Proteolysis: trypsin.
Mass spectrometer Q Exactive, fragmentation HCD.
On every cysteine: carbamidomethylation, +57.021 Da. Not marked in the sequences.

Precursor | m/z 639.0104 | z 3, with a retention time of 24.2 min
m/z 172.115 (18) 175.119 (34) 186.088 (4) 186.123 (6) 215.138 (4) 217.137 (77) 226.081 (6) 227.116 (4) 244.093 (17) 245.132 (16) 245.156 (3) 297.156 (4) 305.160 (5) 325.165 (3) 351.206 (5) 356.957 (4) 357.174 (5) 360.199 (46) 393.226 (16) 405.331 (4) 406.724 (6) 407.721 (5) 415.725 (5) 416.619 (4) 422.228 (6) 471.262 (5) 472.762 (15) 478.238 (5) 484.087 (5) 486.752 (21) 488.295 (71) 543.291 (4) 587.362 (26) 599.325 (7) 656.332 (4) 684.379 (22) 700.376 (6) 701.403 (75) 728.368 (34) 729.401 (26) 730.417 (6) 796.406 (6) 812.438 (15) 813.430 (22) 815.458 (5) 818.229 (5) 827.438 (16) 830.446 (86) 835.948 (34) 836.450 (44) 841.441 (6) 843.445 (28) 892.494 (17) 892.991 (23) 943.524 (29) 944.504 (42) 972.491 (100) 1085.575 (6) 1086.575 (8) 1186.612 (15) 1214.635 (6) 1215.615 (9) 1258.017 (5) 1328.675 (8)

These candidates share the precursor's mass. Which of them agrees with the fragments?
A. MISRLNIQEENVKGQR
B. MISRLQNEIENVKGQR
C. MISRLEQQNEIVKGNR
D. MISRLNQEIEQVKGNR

B, which is MISRLQNEIENVKGQR. Match counts for b and y ions: 15 for A, 22 for B, 5 for C and 16 for D.

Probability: 0.99
Peak labels: 175.119 (y1), 186.088 (internal GQ), 186.123 (internal KG), 217.137 (a2), 226.081 (internal NE-H2O), 244.093 (internal NE), 245.132 (b2), 351.206 (y6++), 357.174 (internal NEI), 360.199 (y3), 406.724 (y7-H2O++), 415.725 (y7++), 422.228 (b7++), 471.262 (y4-NH3), 478.238 (b8-NH3++), 486.752 (b8++), 488.295 (y4), 543.291 (b9++), 587.362 (y5), 656.332 (b11-NH3++), 684.379 (y6-NH3), 701.403 (y6), 729.401 (b6), 812.438 (y7-H2O), 813.430 (y7-NH3), 815.458 (a7), 827.438 (y14-NH3++), 830.446 (y7), 835.948 (y14++), 836.450 (y14++ isotope), 843.445 (b7), 892.494 (y15++), 892.991 (y15++ isotope), 943.524 (y8), 972.491 (b8), 1085.575 (b9), 1086.575 (b9 isotope), 1186.612 (y10), 1214.635 (b10), 1328.675 (b11)